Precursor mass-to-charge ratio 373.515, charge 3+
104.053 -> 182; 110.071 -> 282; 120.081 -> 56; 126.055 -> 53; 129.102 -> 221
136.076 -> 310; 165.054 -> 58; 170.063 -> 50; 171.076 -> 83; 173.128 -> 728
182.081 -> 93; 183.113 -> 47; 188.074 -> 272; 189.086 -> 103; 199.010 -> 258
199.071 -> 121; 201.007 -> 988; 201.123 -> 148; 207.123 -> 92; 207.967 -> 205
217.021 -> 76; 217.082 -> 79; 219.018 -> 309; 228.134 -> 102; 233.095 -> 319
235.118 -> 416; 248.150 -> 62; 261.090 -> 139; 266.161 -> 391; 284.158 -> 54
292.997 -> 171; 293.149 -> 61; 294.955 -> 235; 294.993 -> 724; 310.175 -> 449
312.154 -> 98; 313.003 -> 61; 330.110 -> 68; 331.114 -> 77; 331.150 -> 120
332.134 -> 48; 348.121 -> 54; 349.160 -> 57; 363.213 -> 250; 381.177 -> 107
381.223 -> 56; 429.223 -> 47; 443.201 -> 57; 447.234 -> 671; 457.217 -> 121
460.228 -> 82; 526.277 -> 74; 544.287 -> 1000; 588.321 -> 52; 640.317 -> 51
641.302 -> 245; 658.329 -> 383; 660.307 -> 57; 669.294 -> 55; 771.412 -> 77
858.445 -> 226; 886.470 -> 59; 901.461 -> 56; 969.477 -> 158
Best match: MESINPHKY
Confidence: 99%
Modified residues: none
Intensity explained: 42%
Bonds covered: 7 of 8
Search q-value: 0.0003
Protein match: Elongator complex protein 1 (ELP1, O95163)
Residues: 827-835
Taxon: Homo sapiens
Observed mass: 1117.523 Da
Fragment annotation: y4 at 544.29, y3 at 447.23, y2 at 310.18, y5 at 658.33, a2 at 233.10, immonium Y at 136.08, immonium H at 110.07, int(PHK) at 363.21, y5-NH3 at 641.30, y7 at 858.45, immonium M at 104.05, y8-H2O at 969.48, b2 at 261.09, y1 at 182.08, b8-H2O++ at 460.23, y6 at 771.41, y4-H2O at 526.28, b3-H2O at 330.11, y2-NH3 at 293.15, int(NPH) at 349.16, b3 at 348.12, y3-H2O at 429.22

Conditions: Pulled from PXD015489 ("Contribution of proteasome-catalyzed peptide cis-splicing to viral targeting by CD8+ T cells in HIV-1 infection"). Sample origin: Homo sapiens. Sample conditions: strain: C8166; material: T cell line cells; treatment: HIV-1 IIIB infection; extract: HLA class I-bound peptides (W6/32 immunoprecipitation). Proteolytic digestion was not part of the sample preparation. The instrument used was Orbitrap Fusion Lumos.